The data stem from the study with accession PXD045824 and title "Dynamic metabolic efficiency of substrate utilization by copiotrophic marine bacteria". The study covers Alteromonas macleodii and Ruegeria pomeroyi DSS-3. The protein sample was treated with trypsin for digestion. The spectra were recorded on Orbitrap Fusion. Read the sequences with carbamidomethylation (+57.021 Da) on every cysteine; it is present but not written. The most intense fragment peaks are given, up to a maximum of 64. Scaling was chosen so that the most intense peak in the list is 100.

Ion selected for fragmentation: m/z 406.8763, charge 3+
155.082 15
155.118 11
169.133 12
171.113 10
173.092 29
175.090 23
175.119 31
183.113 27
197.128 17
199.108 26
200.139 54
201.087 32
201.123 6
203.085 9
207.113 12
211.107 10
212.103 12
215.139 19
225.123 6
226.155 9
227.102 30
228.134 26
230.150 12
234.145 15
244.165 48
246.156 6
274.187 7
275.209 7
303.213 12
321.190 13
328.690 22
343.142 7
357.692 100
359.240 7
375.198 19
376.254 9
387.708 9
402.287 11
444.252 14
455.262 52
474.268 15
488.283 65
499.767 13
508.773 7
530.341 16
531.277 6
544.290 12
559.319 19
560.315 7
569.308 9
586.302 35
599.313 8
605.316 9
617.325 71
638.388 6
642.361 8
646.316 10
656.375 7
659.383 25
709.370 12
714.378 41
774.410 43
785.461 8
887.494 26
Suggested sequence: MAELDEQVRK 99%
Modifications: none; Formula: C50H87N15O18S; Theoretical neutral mass: 1217.6074 Da; Mass error: -0.3 ppm; Explained intensity: 18%; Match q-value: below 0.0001; Organism: Ruegeria pomeroyi; Stretches of unproven order: Q7-V8, R9-K10
Peak annotations: y6 774.410 | y7 887.494 | y5 659.383 | a2 175.090 | y4 530.341 | y7++ 444.252 | y8-H2O++ 499.767 | y5-H2O++ 321.190 | y2 303.213 | y9++ 544.290 | y6++ 387.708 | b2 203.085 | y5-NH3 642.361 | y8++ 508.773